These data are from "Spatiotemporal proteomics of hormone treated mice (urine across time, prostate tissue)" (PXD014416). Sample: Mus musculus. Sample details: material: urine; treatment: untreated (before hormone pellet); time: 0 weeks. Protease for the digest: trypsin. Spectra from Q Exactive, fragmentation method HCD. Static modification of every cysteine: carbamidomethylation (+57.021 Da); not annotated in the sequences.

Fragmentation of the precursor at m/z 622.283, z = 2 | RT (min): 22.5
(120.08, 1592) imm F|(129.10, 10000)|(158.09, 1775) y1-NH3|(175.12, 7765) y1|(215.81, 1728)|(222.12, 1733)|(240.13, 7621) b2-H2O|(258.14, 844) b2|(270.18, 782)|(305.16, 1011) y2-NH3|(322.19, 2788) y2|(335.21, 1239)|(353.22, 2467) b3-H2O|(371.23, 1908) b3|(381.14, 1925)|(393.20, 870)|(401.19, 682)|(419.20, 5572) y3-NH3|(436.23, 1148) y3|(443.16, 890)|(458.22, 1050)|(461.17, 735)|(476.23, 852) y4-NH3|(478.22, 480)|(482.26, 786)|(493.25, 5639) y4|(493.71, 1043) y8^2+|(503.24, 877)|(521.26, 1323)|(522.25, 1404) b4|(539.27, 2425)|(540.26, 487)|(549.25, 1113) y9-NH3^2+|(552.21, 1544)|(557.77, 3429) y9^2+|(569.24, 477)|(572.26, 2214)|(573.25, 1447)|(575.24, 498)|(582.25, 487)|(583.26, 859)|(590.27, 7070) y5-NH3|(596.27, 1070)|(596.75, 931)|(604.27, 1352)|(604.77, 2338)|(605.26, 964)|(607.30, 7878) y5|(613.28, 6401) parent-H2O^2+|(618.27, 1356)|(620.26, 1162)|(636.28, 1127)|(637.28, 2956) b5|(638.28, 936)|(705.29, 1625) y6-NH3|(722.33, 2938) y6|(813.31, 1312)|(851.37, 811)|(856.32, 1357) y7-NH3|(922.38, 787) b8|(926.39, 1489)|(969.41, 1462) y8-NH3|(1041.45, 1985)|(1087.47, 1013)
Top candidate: EKIEDNGNFR with a sodium ion in place of a proton (+21.982 Da); the site is not settled
Confidence in the match: high
Precursor neutral mass: 1242.551 Da